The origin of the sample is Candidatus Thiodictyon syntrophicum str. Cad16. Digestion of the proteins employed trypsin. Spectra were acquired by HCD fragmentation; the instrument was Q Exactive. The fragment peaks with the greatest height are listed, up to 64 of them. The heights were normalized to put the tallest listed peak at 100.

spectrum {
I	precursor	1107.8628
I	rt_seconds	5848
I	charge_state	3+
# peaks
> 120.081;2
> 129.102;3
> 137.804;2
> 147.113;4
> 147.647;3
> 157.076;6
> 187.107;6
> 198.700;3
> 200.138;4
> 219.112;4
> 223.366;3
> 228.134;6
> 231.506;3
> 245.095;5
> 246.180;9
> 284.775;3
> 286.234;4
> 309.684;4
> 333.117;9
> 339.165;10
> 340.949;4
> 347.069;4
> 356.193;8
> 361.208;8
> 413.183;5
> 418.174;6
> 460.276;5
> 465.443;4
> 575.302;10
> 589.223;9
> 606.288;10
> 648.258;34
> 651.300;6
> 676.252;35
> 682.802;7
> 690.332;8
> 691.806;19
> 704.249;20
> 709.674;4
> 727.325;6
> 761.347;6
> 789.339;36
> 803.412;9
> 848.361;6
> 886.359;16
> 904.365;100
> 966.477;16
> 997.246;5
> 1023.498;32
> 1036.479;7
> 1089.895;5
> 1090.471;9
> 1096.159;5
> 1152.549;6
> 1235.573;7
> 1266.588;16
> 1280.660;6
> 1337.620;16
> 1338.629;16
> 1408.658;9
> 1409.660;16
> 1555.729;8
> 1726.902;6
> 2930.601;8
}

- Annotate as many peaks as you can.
  120.081 Imm-F | 129.102 y1-H2O | 147.113 y1 | 200.138 a2 | 228.134 b2 | 246.180 y2 | 339.165 b3-NH3 | 356.193 b3 | 361.208 y3 | 418.174 int(AQM(ox)A) | 460.276 y4 | 575.302 y5 | 606.288 b5 | 690.332 y6 | 803.412 y7 | 966.477 y8 | 1023.498 y9 | 1036.479 b9 | 1152.549 y10 | 1235.573 b11 | 1266.588 y11 | 1337.620 y12 | 1338.629 y12 13C | 1408.658 y13 | 1555.729 y14

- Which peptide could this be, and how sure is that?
  QVQYSPM(ox)SVAQM(ox)AISLFAANEGYLDDVDVK (almost certain)

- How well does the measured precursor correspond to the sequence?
  Calculated m/z: 1107.8600; error: +2.5 ppm.

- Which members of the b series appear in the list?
  b2, b3, b5, b9 and b11.

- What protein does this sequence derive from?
  ATP synthase subunit alpha (atpA, A0A2K8UG47), residues 438 to 467.

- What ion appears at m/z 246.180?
  The signal at m/z 246.180 corresponds to y2, namely the last 2 residues (VK), charge 1+.